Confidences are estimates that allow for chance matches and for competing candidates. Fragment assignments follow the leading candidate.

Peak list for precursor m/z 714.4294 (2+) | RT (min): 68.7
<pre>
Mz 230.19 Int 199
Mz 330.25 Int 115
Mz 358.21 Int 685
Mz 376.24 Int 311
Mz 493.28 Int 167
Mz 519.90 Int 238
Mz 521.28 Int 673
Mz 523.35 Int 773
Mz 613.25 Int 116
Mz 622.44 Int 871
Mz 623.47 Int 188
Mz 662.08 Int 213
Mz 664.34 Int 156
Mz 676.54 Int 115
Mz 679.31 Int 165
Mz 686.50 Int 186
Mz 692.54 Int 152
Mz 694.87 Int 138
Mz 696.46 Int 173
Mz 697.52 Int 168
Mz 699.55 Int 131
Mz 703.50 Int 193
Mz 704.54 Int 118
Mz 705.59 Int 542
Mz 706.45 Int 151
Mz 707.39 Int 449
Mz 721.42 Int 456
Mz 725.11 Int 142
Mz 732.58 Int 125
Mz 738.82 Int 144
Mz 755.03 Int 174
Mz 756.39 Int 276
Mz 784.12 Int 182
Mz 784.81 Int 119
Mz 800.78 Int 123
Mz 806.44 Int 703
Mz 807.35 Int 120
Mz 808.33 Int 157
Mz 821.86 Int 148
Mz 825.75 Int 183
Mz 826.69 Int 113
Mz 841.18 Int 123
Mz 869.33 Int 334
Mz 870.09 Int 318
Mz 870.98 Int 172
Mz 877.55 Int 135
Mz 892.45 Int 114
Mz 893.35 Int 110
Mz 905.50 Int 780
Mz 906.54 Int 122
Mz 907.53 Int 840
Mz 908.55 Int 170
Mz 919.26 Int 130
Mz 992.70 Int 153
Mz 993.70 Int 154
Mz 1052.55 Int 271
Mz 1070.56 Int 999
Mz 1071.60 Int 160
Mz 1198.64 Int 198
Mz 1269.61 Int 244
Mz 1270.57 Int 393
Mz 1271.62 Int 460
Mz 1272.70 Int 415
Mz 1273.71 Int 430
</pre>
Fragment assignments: {"376.24": "y1 +K(+229.16)", "523.35": "y2 +F", "622.44": "y3 +V", "721.42": "y4 +V", "907.53": "y5 +W", "1070.56": "y6 +Y", "358.21": "b1 +(+229.16)-Q", "521.28": "b2 +Y", "707.39": "b3 +W", "806.44": "b4 +V", "905.50": "b5 +V", "1052.55": "b6 +F", "703.50": "y4-H2O", "330.25": "a1", "493.28": "a2", "679.31": "a3", "877.55": "a5", "705.59": "precursor-H2O++", "623.47": "y3 isotope", "807.35": "b4 isotope", "906.54": "b5 isotope", "908.55": "y5 isotope", "1071.60": "y6 isotope"}
Candidates:
  (+229.16)-QYWVVFK(+229.16), 99%
Molecular formula: C66[13C]8H108N12[15N]2O14; Precursor error: +4.5 ppm; Backbone bonds with an ion: 6 of 6; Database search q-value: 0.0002; From protein: Fermitin family homolog 3 (Fermt3, Q8K1B8); Protein positions: 371-377; Organism: Mus musculus; Precursor neutral mass: 1426.844 Da; Order not fixed by the main ion series: none

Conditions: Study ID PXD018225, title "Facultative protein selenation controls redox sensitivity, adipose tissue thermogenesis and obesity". The sample was sourced from Mus musculus. Cleavage enzyme: trypsin. Instrument used: LTQ Orbitrap Velos. Fragmentation used: CID. Low-resolution MS/MS; allow 0.5 m/z on fragment masses.